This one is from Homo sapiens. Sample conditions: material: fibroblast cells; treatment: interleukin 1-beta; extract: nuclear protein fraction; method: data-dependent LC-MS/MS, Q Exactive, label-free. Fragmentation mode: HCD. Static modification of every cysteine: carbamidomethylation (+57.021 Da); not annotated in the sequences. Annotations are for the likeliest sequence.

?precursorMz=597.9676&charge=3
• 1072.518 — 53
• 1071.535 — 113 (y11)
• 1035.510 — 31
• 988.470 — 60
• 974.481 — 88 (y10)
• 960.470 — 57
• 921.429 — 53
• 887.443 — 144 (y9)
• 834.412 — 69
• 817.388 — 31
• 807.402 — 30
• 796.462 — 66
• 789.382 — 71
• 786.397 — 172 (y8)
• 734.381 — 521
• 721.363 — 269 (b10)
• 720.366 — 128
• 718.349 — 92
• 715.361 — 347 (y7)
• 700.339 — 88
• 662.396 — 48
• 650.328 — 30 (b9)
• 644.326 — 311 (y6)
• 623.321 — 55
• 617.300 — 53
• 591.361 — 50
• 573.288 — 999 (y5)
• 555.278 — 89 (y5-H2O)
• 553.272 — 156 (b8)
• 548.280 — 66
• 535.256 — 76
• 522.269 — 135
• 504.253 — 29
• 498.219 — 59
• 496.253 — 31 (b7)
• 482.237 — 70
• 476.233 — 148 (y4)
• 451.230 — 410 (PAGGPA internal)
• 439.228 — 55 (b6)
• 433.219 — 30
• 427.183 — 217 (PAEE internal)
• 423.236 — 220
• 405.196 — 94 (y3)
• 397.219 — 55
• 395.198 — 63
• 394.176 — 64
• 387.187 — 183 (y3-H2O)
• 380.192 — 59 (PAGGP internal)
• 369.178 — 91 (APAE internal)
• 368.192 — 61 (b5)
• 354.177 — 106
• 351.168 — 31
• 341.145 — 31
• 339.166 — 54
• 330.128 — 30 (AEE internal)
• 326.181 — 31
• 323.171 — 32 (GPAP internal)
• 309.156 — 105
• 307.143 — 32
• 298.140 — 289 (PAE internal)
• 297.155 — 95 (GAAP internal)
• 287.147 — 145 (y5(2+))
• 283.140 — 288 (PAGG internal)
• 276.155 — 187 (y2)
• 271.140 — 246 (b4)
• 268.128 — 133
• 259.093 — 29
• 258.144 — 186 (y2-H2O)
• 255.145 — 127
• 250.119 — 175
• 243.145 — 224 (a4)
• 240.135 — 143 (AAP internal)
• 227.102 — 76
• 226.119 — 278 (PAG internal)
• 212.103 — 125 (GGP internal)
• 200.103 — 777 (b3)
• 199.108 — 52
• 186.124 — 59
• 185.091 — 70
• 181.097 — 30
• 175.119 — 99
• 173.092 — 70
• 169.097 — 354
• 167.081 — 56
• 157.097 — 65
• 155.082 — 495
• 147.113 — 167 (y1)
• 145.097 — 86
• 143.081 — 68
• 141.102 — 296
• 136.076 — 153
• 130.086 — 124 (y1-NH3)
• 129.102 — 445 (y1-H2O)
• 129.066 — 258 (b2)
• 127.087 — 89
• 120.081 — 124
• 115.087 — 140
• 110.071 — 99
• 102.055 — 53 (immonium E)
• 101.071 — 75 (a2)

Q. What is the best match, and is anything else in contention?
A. {"AGAAPAGGPAPSTAAAPAEEK": "99%"}

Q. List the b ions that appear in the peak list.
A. b2, b3, b4, b5, b6, b7, b8, b9 and b10.

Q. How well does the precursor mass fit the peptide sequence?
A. Calculated m/z 597.9672 implies an error of +0.6 ppm.